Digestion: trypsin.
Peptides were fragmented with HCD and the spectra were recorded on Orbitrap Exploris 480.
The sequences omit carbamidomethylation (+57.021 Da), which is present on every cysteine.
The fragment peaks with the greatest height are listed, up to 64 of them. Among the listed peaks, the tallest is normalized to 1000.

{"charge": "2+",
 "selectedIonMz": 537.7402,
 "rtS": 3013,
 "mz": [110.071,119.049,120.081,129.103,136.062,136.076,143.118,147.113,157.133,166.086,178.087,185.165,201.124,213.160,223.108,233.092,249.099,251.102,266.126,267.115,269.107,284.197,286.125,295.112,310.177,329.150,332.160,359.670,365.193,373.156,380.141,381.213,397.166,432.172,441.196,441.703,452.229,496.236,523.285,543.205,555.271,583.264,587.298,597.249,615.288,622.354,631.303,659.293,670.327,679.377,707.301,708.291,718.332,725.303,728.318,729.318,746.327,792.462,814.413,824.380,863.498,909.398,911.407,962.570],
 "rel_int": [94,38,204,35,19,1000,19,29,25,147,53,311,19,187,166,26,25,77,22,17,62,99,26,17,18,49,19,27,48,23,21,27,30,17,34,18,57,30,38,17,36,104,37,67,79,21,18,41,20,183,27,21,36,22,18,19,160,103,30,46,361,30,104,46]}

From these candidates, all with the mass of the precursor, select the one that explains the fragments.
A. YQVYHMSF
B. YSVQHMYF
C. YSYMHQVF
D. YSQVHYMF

B - YSVQHMYF. Matched b and y ions: 3 for A, 10 for B, 5 for C and 7 for D.

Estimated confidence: 99%
Peak identities: 166.086 y1, 329.150 y2, 597.249 y4, 725.303 y5, 824.380 y6, 911.407 y7, 251.102 b2, 615.288 b5, 746.327 b6, 909.398 b7, 233.092 b2-H2O, 332.160 b3-H2O, 728.318 b6-H2O, 223.108 a2, 718.332 a6, 266.126 internal QH, 267.115 internal MY-CO, 269.107 internal HM, 295.112 internal MY, 365.193 internal VQH, 397.166 internal QHM, 432.172 internal HMY, 496.236 internal VQHM, 110.071 H immonium, 120.081 F immonium, 136.076 Y immonium